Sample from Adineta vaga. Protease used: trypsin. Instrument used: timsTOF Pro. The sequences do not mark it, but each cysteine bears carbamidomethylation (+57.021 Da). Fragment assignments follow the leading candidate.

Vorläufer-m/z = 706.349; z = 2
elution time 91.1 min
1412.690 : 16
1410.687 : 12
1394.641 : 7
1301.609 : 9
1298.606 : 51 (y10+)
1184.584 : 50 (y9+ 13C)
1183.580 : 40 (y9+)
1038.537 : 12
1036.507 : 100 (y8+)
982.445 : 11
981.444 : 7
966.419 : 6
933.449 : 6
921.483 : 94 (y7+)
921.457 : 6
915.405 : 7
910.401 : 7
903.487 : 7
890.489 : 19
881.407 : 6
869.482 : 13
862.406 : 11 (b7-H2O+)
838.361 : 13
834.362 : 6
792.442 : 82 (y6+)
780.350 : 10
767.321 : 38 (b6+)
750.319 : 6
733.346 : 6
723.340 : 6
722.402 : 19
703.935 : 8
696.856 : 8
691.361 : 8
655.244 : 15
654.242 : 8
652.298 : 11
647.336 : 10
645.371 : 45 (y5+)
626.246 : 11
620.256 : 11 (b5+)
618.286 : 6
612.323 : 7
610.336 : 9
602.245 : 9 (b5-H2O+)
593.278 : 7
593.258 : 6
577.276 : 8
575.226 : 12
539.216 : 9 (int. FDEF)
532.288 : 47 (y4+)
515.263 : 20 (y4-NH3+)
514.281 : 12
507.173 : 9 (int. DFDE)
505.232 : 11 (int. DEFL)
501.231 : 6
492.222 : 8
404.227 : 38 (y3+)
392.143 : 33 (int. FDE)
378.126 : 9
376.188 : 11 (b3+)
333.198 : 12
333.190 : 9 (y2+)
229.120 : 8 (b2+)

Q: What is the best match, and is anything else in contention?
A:
* IDFDEFLQAWK (confident, 99%)

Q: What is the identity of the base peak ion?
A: Assignment for m/z 1036.507: y8+, i.e. the last 8 residues (DEFLQAWK), charge 1+.